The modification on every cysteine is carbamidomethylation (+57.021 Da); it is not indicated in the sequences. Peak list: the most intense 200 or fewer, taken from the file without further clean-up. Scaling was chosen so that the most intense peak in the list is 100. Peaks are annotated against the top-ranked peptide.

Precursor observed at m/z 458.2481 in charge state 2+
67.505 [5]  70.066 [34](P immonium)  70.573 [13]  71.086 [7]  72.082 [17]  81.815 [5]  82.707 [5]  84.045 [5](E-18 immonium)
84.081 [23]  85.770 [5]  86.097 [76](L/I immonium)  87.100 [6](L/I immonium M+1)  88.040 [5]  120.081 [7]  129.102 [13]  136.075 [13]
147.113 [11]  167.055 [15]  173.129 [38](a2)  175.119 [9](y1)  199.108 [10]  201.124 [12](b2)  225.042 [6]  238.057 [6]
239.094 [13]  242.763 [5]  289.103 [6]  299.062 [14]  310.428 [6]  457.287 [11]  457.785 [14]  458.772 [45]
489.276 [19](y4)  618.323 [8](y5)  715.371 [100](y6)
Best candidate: SIPESNIR
Probability correct: 98%
Competing matches: none found
Modified residues: none
Molecular formula: C38H66N12O14
Backbone bonds with an ion: 4 of 7
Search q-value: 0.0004
Protein match: VCBS repeat-containing protein (SAMN05444388_10894, A0A1M5RC92)
Measured neutral mass: 914.482 Da
Residues whose order the peaks leave open: S1-I2, S5-I7

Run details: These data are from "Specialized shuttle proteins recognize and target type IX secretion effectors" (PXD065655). The material is from Flavobacterium johnsoniae. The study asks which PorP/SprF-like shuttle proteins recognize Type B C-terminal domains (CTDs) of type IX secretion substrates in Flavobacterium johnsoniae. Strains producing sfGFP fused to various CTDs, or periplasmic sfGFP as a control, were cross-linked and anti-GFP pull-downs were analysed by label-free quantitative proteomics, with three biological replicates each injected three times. Experimental condition: strain: CJ1827 (streptomycin-resistant derivative of ATCC 17061); material: cell lysate; medium: Casitone Yeast Extract (CYE); extract: anti-GFP co-immunoprecipitation after DSSO cross-linking. The protease here was trypsin. Mass spectrometer used: Q Exactive Plus. Peaks come from MaxQuant's processed lists, in which most multiply charged fragments are given as 1+.